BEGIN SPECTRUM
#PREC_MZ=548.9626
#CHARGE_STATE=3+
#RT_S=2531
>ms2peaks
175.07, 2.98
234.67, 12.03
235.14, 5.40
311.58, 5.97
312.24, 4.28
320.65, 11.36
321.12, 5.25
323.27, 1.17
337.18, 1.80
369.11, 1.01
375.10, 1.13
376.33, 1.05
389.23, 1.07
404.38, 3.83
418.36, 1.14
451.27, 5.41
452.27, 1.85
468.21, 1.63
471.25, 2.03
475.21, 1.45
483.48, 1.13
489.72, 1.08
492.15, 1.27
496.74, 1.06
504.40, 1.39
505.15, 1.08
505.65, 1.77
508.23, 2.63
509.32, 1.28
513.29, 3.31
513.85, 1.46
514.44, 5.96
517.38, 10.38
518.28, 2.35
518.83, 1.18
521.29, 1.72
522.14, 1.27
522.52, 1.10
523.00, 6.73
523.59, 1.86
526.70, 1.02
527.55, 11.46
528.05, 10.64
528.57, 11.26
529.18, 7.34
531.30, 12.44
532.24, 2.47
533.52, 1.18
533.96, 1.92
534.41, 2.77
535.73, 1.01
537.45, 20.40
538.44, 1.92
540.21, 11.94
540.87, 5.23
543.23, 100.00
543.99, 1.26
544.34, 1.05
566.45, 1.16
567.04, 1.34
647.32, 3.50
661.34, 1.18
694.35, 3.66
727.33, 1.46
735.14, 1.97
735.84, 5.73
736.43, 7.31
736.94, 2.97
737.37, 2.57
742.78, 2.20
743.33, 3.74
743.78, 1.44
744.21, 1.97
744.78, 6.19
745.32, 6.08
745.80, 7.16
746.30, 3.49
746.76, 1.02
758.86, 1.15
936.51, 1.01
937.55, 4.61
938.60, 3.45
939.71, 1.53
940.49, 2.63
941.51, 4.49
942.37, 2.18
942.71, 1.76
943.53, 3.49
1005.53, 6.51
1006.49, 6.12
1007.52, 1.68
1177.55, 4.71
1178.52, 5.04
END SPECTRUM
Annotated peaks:
| m/z | ion |
|---|---|
| 175.07 | y1 |
| 234.67 | y3²⁺ |
| 320.65 | y5²⁺ |
| 451.27 | y3-NH3 |
| 452.27 | y3-NH3 isotope |
| 543.23 | precursor-H2O³⁺ |
| 735.84 | b11²⁺ |
| 1005.53 | b7 |
| 1177.55 | b9 |
Likeliest peptide: [+304.2071]-LGLSQSDGDHRR (90%)
Theoretical neutral mass: 1643.8664 Da; Precursor mass error: -0.3 ppm; Backbone bonds with an ion: 3 of 11; Neutral mass: 1643.866 Da

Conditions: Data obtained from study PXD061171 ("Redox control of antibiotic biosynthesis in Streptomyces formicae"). Sample organism: Streptomyces formicae. Sample conditions: material: whole-cell biomass; medium: SFM agar; time: 5 days growth. Proteolytic enzyme: trypsin. Fragmentation was carried out by CID, with Orbitrap Eclipse as the instrument. The fragment scans are low resolution (about ±0.5 m/z).